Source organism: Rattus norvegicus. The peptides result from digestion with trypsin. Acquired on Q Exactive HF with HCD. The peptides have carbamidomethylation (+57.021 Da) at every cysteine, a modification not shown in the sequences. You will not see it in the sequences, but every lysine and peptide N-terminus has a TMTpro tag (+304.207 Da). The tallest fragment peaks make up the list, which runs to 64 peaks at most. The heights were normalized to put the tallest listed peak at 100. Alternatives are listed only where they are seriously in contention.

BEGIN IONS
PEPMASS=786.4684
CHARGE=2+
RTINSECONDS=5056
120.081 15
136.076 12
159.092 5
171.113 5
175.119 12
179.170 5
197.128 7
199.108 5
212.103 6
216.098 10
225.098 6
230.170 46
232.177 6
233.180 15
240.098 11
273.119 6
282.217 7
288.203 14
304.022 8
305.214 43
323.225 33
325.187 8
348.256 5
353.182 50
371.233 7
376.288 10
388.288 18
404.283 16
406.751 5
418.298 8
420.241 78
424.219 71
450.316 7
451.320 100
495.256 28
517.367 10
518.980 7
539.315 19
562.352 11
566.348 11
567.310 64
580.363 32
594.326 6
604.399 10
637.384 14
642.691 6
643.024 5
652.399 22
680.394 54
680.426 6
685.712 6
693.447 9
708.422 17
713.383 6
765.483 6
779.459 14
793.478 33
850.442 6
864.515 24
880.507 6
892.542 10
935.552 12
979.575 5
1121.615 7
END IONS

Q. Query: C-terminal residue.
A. Lysine, written K.

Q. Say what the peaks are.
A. 451.320 is y1, 566.348 is y2, 637.384 is y3, 708.422 is y4, 779.459 is y5, 892.542 is y6, 420.241 is b1, 567.310 is b2, 680.394 is b3, 793.478 is b4, 864.515 is b5, 935.552 is b6, 1121.615 is b8, 539.315 is a2, 652.399 is a3, 765.483 is a4, 120.081 is Imm-F, 305.214 is whole tag

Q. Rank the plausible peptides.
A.
- DFILAAADK [0.99]

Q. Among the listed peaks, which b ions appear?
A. b1, b2, b3, b4, b5, b6 and b8.